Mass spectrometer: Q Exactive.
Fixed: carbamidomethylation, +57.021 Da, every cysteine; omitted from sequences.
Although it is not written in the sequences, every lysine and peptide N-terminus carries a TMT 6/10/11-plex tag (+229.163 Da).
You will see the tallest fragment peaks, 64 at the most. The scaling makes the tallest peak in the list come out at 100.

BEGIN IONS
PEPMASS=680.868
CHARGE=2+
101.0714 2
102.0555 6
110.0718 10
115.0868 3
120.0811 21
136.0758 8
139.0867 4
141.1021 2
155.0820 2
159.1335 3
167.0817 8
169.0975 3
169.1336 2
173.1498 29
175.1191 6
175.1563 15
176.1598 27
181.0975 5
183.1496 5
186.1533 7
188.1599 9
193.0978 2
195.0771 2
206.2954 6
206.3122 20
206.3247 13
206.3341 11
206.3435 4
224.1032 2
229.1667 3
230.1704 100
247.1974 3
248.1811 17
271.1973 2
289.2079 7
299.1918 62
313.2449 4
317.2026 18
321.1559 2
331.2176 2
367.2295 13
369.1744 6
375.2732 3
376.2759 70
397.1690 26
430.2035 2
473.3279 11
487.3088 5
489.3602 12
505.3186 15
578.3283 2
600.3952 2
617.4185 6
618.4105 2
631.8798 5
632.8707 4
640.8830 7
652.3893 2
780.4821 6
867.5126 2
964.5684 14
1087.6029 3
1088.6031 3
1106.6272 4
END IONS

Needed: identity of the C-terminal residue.
Lysine (K).

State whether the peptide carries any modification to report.
Yes. The peptide carries the following: phosphorylation on S1.

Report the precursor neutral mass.
1359.721 Da. Working: subtract the proton mass 1.00728 from the m/z, then multiply by 2.

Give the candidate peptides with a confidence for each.
S(+79.97)PSYQIK
Certainty: very high, 99%

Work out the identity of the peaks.
intact tag 230.17, y1 376.28, b1 397.17, y6 964.57, y2 489.36, immonium Y 136.08, y3 617.42, a1 369.17, y4 780.48, p-H3PO4^2 631.88, immonium Q 101.07, y5 867.51, y3-NH3 600.40

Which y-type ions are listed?
y1, y2, y3, y4, y5 and y6.

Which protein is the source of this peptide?
Anaphase-promoting complex subunit 1 (ANAPC1, Q9H1A4), residues 1347 to 1353.